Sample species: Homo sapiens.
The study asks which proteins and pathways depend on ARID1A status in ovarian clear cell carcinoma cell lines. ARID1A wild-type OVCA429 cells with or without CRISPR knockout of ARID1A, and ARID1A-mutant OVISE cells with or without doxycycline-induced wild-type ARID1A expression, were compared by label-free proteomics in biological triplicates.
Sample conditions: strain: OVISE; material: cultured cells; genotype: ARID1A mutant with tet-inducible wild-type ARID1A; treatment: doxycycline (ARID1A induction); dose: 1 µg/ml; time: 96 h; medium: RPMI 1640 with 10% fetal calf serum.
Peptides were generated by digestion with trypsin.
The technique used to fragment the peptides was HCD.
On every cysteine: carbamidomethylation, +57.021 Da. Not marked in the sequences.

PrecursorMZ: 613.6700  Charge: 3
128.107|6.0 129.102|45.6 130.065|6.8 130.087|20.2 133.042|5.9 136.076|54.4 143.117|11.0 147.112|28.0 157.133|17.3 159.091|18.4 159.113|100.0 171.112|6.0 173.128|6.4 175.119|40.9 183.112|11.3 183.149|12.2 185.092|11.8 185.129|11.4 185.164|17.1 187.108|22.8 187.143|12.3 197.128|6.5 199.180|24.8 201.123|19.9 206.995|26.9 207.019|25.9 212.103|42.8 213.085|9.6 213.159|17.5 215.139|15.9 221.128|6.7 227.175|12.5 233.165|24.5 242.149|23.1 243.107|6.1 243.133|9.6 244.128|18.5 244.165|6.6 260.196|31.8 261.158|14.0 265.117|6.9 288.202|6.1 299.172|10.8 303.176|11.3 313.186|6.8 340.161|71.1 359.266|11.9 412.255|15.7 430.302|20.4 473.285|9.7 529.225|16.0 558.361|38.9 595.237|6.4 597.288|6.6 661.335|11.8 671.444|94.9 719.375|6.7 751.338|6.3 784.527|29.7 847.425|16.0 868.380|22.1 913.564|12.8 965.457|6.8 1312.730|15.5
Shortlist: {"SVPNQPSTNEILQAVLK isolated at M+1": "65%", "SVPN[Deamidated]QPSTNEILQAVLK": "15%", "SVPNQ[Deamidated]PSTNEILQAVLK": "10%", "other": "10%"}
From protein: Proteasome adapter and scaffold protein ECM29 (ECPAS, Q5VYK3)
Residues: 1606-1622
Protein's organism: Homo sapiens
Precursor neutral mass: 1837.988 Da (M+1 peak)
Matched peaks for the first candidate: a2 159.113, y6 671.444, int. PNQ 340.161, y1-H2O 129.102, y5 558.361, y2 260.196, y7 784.527, y1 147.112, b2 187.108, y4 430.302, y1-NH3 130.087, int. PSTNE 529.225, int. LQAV 412.255, y12 1312.730, y8 913.564, y3 359.266, int. QAV 299.172, int. LQA 313.186